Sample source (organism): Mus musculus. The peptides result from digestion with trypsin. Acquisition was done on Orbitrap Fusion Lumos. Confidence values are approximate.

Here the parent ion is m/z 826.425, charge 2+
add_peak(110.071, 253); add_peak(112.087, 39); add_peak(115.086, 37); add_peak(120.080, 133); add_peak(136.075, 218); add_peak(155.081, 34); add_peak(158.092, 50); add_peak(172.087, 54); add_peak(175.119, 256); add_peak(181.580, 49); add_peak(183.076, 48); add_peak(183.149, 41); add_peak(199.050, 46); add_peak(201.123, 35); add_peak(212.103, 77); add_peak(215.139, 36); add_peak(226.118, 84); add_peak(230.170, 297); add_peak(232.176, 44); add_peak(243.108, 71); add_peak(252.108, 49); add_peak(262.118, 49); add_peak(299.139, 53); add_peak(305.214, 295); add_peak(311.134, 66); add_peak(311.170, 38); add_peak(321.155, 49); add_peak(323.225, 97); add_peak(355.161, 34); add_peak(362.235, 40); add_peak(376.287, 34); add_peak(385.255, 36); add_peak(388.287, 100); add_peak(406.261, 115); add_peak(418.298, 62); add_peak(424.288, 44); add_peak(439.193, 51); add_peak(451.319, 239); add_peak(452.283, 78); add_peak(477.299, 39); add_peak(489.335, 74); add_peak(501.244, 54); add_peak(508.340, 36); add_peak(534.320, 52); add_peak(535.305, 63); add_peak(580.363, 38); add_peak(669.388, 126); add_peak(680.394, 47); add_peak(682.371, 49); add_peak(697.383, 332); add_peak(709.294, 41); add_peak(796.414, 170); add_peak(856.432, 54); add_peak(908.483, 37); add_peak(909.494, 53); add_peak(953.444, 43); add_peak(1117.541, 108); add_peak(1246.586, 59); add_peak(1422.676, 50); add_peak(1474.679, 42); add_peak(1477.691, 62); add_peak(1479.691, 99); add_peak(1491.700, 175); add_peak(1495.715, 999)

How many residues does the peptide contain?
10 amino acid residues.

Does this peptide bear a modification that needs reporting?
Yes. On the peptide: a TMTpro tag on the N-terminus.

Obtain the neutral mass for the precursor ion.
With 1.00728 as the proton mass, (m/z − 1.00728) × 2 = 1650.835 Da.

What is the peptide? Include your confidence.
1. [TMTpro]-TEFNLNQYYR, 0.99

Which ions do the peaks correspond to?
112.087 (imm R-NH3), 120.080 (imm F), 136.075 (imm Y), 158.092 (y1-NH3), 175.119 (y1), 305.214 (cleaved tag), 321.155 (y2-NH3), 406.261 (b1), 501.244 (y3), 535.305 (b2), 682.371 (b3), 796.414 (b4), 856.432 (y6), 909.494 (b5), 953.444 (y7-NH3), 1117.541 (y8), 1246.586 (y9)